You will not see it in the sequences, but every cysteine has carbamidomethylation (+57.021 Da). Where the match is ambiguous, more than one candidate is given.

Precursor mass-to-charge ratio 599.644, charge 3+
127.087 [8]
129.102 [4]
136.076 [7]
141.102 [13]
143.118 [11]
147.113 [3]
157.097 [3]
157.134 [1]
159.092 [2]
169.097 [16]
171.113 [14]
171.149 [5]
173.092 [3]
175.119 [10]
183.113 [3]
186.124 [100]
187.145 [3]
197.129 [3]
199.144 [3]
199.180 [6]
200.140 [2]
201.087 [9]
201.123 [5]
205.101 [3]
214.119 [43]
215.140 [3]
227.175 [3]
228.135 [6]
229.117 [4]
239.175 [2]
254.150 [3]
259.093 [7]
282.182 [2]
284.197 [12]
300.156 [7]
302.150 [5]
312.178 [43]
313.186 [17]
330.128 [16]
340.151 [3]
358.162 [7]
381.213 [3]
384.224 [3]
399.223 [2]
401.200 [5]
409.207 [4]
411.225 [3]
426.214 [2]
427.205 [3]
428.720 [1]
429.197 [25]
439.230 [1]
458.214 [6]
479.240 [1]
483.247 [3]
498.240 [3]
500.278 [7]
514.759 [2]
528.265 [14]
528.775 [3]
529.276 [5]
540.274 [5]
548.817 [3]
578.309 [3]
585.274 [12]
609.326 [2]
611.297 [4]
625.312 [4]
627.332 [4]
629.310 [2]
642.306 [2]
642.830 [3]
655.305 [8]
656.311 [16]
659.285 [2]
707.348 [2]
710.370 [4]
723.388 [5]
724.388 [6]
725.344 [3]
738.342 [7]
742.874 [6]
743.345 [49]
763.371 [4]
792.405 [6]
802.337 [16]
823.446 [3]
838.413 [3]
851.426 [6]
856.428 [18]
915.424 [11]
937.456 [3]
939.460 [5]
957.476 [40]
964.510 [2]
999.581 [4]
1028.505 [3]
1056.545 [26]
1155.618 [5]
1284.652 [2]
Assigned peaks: 175.119 = y1 +R | 312.178 = y2 +H | 427.205 = y3 +D | 498.240 = y4 +A | 585.274 = y5 +S | 656.311 = y6 +A | 743.345 = y7 +S | 856.428 = y8 +I | 428.720 = y8^2+ | 957.476 = y9 +T | 479.240 = y9^2+ | 1056.545 = y10 +V | 528.775 = y10^2+ | 1155.618 = y11 +V | 578.309 = y11^2+ | 1284.652 = y12 +E | 642.830 = y12^2+ | 707.348 = y13^2+ +E | 742.874 = y14^2+ +A | 792.405 = y15^2+ +V | 214.119 = b2 +NV | 313.186 = b3 +V | 384.224 = b4 +A | 642.306 = b6 +EE | 205.101 = y3-H2O^2+ | 838.413 = y8-H2O | 939.460 = y9-H2O | 186.124 = a2 | 143.118 = internal-VA-CO | 171.113 = internal-VA | 171.149 = internal-VV-CO | 173.092 = internal-AE-CO | 183.113 = internal-VT-H2O | 187.145 = internal-TI-CO | 197.129 = internal-TI-H2O | 199.144 = internal-VV | 201.087 = internal-AE | 201.123 = internal-VT | 215.140 = internal-TI | 229.117 = internal-EV | 259.093 = internal-EE | 300.156 = internal-VAE | 330.128 = internal-AEE | 340.151 = internal-EEV-H2O | 358.162 = internal-EEV | 399.223 = internal-VVAE | 429.197 = internal-VAEE
Rank 1: NVVAEEVVTISASADHR
Estimated confidence: very high
Modified residues: none
Intensity explained: 68%
Bonds covered: 15 of 16
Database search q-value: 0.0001

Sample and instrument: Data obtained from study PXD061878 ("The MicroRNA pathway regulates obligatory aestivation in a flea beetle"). Origin (species): Psylliodes chrysocephalus. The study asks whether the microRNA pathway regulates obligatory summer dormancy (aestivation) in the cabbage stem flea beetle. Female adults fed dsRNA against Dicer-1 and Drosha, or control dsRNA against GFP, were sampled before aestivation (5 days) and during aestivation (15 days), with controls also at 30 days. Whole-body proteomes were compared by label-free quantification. Sample conditions: material: whole body, adult females (pool of 4). Proteolysis: trypsin. Spectra from Q Exactive, fragmentation method HCD.